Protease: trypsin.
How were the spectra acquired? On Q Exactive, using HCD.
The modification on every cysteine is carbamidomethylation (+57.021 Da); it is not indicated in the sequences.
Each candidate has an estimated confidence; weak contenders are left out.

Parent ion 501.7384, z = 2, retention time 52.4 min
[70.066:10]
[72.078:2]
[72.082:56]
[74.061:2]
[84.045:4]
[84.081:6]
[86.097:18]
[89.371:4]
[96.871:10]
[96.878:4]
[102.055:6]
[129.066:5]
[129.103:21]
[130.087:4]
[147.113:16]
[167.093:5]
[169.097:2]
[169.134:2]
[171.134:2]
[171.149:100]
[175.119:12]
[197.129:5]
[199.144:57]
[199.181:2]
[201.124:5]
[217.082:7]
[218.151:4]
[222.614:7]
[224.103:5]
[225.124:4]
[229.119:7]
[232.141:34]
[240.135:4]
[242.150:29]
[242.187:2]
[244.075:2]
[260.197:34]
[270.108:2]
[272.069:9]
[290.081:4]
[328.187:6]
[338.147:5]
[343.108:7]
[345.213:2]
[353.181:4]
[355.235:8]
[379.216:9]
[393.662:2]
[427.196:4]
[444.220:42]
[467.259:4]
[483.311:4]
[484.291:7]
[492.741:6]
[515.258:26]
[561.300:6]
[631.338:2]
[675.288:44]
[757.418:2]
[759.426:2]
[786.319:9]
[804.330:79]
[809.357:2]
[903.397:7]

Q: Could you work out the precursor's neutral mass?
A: Taking the proton mass 1.00728 off the m/z and then multiplying by 2 gives 1001.462 Da.

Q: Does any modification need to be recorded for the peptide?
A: No reportable modification.

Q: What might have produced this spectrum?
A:
1. VVECAPDGR - almost certain, 99%

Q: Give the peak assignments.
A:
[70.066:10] immonium P
[72.078:2] ?
[72.082:56] immonium V
[74.061:2] ?
[84.045:4] immonium E-18
[84.081:6] ?
[86.097:18] ?
[89.371:4] ?
[96.871:10] ?
[96.878:4] ?
[102.055:6] immonium E
[129.066:5] ?
[129.103:21] ?
[130.087:4] ?
[147.113:16] ?
[167.093:5] ?
[169.097:2] AP internal
[169.134:2] ?
[171.134:2] ?
[171.149:100] a2
[175.119:12] y1
[197.129:5] ?
[199.144:57] b2
[199.181:2] ?
[201.124:5] VE-28 internal
[217.082:7] ?
[218.151:4] ?
[222.614:7] y4^2+
[224.103:5] ?
[225.124:4] ?
[229.119:7] VE internal
[232.141:34] y2
[240.135:4] ?
[242.150:29] ?
[242.187:2] ?
[244.075:2] ?
[260.197:34] ?
[270.108:2] PDG internal
[272.069:9] EC-18 internal
[290.081:4] EC internal
[328.187:6] b3
[338.147:5] y6^2+
[343.108:7] ?
[345.213:2] ?
[353.181:4] ?
[355.235:8] ?
[379.216:9] ?
[393.662:2] y7-18^2+
[427.196:4] y4-17
[444.220:42] y4
[467.259:4] ?
[483.311:4] ?
[484.291:7] ?
[492.741:6] ?
[515.258:26] y5
[561.300:6] ?
[631.338:2] ?
[675.288:44] y6
[757.418:2] ?
[759.426:2] ?
[786.319:9] y7-18
[804.330:79] y7
[809.357:2] ?
[903.397:7] y8